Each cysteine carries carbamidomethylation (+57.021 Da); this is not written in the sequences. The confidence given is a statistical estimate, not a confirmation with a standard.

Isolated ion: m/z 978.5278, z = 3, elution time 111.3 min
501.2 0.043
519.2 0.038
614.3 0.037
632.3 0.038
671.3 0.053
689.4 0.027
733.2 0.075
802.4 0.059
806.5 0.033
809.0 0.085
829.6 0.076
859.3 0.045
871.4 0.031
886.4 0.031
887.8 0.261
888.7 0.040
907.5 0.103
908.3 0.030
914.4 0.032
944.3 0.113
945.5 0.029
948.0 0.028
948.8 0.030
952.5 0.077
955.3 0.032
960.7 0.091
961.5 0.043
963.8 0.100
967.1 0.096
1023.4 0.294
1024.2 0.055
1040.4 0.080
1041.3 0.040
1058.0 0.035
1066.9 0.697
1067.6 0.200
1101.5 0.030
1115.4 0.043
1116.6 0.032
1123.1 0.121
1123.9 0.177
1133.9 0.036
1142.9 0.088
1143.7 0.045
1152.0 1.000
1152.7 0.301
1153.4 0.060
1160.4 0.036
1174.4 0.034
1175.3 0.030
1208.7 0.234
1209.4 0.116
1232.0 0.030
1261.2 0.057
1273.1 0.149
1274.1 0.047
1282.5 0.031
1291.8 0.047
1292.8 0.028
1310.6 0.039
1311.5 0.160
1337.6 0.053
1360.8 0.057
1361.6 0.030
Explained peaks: b(4)-H2O 501.2, b(4) 519.2, b(5) 632.3, b(6)-H2O 671.3, b(6) 689.4, b(7) 802.4, b(8)-H2O 871.4, y(17)++ 887.8, y(18)++ 944.3, y(19)-H2O++ 963.8, y(20)++ 1023.4, y(21)++ 1066.9, b(22)++ 1101.5, y(22)++ 1123.1, y(23)++ or b(23)++ 1152.0, b(11) 1160.4, y(24)++ 1208.7, y(25)++ 1273.1
Top candidate: EMEEIGLSTGLPLVLHGGTGIPTKDIQK
Posterior probability: 0.99
Other candidates: none in contention
Molecular formula: C129H217N33O42S
Calculated mass: 2932.5580 Da
Backbone bonds with an ion: 9 of 27
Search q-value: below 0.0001
Source protein: Fructose-bisphosphate aldolase (fba, P67477)
Protein positions: 194-221
Species: Staphylococcus aureus

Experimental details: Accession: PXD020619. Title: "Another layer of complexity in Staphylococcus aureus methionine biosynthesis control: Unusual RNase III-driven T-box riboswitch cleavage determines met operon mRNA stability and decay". The analysed material came from Staphylococcus aureus subsp. aureus str. Newman. The enzyme used for digestion was trypsin. Fragmentation mode: CID. MS2 resolution: low (0.5 m/z tolerance).